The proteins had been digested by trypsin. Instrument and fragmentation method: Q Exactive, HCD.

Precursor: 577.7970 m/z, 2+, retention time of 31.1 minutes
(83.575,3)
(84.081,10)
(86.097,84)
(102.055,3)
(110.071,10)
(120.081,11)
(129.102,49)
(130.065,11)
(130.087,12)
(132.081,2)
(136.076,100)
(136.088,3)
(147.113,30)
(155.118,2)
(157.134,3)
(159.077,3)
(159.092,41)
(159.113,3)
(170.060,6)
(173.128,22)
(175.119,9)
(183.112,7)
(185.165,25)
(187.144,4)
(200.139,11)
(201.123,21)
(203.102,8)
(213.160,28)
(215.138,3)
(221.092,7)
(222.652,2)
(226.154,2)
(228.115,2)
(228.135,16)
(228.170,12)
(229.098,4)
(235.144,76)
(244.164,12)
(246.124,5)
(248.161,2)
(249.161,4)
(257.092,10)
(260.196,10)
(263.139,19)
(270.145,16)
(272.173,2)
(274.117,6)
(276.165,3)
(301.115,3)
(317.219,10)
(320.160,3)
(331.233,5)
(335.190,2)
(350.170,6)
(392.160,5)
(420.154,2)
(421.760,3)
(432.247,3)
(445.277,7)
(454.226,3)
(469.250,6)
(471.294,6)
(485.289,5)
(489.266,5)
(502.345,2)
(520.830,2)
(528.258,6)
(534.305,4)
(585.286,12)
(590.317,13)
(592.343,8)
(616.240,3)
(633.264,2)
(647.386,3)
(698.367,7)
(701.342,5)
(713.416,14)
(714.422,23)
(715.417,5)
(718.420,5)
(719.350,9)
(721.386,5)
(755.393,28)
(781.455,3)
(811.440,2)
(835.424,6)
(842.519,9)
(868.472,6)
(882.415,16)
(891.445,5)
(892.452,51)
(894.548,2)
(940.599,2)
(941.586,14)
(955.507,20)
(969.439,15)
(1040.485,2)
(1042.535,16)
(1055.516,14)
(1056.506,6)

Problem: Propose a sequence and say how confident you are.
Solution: VYGNEFNALK
Match confidence: 99%
Other contenders: none found

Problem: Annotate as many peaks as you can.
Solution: [(84.081, "K-NH3 immonium"), (86.097, "L/I immonium"), (102.055, "E immonium"), (120.081, "F immonium"), (129.102, "y(1)-H2O"), (130.087, "y(1)-NH3"), (136.076, "Y immonium"), (147.113, "y(1)"), (235.144, "a(2)"), (260.196, "y(2)"), (263.139, "b(2)"), (301.115, "internal GNE"), (320.160, "b(3)"), (331.233, "y(3)"), (445.277, "y(4)"), (528.258, "y(9)^2"), (592.343, "y(5)"), (721.386, "y(6)"), (835.424, "y(7)"), (892.452, "y(8)"), (1055.516, "y(9)")]

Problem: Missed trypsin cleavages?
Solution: Missed sites: 0.

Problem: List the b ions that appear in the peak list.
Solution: b2 and b3.

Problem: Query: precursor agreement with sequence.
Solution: The m/z calculates to 577.7957, so the error is +2.3 ppm.